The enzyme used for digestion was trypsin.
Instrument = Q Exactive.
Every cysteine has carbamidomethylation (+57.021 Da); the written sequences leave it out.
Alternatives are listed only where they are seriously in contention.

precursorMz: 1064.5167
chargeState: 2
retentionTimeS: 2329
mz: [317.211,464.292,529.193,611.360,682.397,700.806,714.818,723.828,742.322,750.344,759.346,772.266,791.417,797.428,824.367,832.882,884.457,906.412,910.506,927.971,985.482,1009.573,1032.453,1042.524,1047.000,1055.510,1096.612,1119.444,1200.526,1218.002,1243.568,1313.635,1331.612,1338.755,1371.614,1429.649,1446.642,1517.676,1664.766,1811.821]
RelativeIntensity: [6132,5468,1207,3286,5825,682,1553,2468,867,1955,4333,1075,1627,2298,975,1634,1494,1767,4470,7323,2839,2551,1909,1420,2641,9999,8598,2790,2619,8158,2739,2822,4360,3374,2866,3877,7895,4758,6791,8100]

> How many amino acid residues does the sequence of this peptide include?
It has 20 residues.

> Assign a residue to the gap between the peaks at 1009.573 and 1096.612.
The difference is 87.039, which corresponds to serine (S), residue mass 87.032.

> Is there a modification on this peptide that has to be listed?
None to report.

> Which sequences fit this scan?
1. GTDSGENENKSVLDAFFLGK (prob. 99%)

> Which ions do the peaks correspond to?
464.292 (y4), 529.193 (b6-H2O), 611.360 (y5), 682.397 (y6), 714.818 (b14-H2O++), 723.828 (b14++), 750.344 (b15-H2O++), 759.346 (b15++), 772.266 (b8-H2O), 791.417 (y14++), 797.428 (y7), 824.367 (b16-NH3++), 832.882 (b16++), 884.457 (y16++), 906.412 (b17++), 910.506 (y8), 927.971 (y17++), 985.482 (y18++), 1009.573 (y9), 1055.510 (precursor-H2O++), 1096.612 (y10), 1119.444 (b11), 1200.526 (b12-H2O), 1331.612 (b13), 1338.755 (y12), 1446.642 (b14), 1517.676 (b15), 1664.766 (b16), 1811.821 (b17)

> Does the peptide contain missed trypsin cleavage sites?
Yes; the enzyme missed 1, after K10.

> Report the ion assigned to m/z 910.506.
The ion observed at m/z 910.506 is y8. It represents the last 8 residues (LDAFFLGK), charge 1+.

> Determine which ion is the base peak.
The ion precursor-H2O++ accounts for m/z 1055.510: the whole peptide after loss of water.